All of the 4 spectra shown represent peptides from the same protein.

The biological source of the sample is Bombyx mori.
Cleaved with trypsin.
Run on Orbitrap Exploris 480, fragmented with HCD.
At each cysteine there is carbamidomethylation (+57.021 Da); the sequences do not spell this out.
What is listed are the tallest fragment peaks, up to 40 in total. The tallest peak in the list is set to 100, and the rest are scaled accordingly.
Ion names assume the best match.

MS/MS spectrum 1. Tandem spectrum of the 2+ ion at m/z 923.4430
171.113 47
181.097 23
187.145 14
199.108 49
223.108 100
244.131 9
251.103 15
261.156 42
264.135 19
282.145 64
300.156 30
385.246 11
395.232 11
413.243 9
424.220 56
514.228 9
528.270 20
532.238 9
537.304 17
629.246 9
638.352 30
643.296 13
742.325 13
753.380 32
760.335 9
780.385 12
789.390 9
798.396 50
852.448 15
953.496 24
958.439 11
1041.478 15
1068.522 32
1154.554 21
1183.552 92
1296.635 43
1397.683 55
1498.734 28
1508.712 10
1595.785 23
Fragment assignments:
m/z 171.113: int PT-28
m/z 181.097: int PT-18
m/z 199.108: int PT
m/z 223.108: a2
m/z 244.131: y2-17
m/z 251.103: b2
m/z 261.156: y2
m/z 282.145: int PTT-18
m/z 300.156: int PTT
m/z 413.243: int PTTI
m/z 424.220: y3
m/z 528.270: int PTTID
m/z 532.238: b5-18
m/z 537.304: y4
m/z 638.352: y5
m/z 643.296: int PTTIDD
m/z 753.380: y6
m/z 789.390: y14-18^2
m/z 798.396: y14^2
m/z 852.448: y7
m/z 953.496: y8
m/z 1068.522: y9
m/z 1183.552: y10
m/z 1296.635: y11
m/z 1397.683: y12
m/z 1498.734: y13
m/z 1595.785: y14
Hits:
1. SYPTTIDDTVDTIYNK (99%)

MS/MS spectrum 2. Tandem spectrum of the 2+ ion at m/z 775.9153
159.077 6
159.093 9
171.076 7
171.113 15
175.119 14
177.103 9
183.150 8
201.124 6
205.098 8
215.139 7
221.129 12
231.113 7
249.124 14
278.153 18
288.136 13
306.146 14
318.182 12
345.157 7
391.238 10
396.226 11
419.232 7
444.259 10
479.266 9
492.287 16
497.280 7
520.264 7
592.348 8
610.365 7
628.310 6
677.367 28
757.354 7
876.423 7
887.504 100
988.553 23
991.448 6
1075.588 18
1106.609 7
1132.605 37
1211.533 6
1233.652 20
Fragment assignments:
m/z 159.077: int TG
m/z 171.113: b2
m/z 177.103: int GF-28
m/z 205.098: int GF
m/z 215.139: int TI
m/z 221.129: int FT-28
m/z 231.113: int FT-18
m/z 249.124: int FT
m/z 278.153: y2
m/z 288.136: int GFT-18
m/z 306.146: int GFT
m/z 318.182: b3
m/z 391.238: y3
m/z 396.226: int PIGQ
m/z 419.232: b4
m/z 444.259: y8^2
m/z 492.287: y4
m/z 677.367: y6
m/z 887.504: y8
m/z 988.553: y9
m/z 1075.588: y10
m/z 1132.605: y11
m/z 1233.652: y12
Hits:
1. LGFTGSTPIGQTIMK (99%)

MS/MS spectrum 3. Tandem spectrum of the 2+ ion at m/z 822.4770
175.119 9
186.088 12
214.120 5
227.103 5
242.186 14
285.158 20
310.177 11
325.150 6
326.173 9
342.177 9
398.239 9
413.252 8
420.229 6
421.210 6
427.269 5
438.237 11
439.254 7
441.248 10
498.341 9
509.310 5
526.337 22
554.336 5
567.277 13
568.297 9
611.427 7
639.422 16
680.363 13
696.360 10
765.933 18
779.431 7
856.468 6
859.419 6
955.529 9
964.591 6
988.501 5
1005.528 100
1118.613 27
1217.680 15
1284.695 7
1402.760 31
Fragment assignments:
m/z 186.088: int GQ
m/z 227.103: int PE
m/z 242.186: b2
m/z 285.158: int GQV
m/z 310.177: y2
m/z 326.173: int PEV
m/z 398.239: int GQVI
m/z 413.252: int KGQV
m/z 420.229: y3-18
m/z 421.210: y3-17
m/z 427.269: b4
m/z 438.237: y3
m/z 439.254: int VIPE
m/z 498.341: a5
m/z 509.310: b5-17
m/z 526.337: b5
m/z 567.277: y4
m/z 568.297: int PEVLE
m/z 611.427: a6
m/z 639.422: b6
m/z 680.363: y5
m/z 696.360: int PEVLEQ
m/z 765.933: y13^2
m/z 779.431: y6
m/z 964.591: b9
m/z 988.501: y8-17
m/z 1005.528: y8
m/z 1118.613: y9
m/z 1217.680: y10
m/z 1402.760: y12
Hits:
1. IKGQVIPEVLEQYK (99%)

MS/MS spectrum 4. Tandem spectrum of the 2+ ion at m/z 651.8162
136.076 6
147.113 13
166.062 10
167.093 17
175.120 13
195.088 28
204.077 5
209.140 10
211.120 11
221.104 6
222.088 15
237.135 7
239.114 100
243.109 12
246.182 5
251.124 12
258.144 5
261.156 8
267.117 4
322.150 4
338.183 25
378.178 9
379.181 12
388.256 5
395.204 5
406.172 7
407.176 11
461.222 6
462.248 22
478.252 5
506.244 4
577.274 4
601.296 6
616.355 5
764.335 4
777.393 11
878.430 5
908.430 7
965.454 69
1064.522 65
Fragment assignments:
m/z 175.120: y1
m/z 209.140: int HV-28
m/z 211.120: a2
m/z 221.104: b2-18
m/z 237.135: int HV
m/z 239.114: b2
m/z 338.183: b3
m/z 395.204: b4
m/z 462.248: y3
m/z 577.274: y4
m/z 601.296: y10^2
m/z 777.393: y6
m/z 908.430: y7
m/z 965.454: y8
m/z 1064.522: y9
Hits:
1. THVGMSIDTWR (99%)

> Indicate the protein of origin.
10-formyltetrahydrofolate dehydrogenase (A0A8R2M4A7).

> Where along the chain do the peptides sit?
IKGQVIPEVLEQYK (75-88), SYPTTIDDTVDTIYNK (165-180), THVGMSIDTWR (545-555), LGFTGSTPIGQTIMK (670-684).

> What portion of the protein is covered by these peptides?
56 of 926 residues (6%).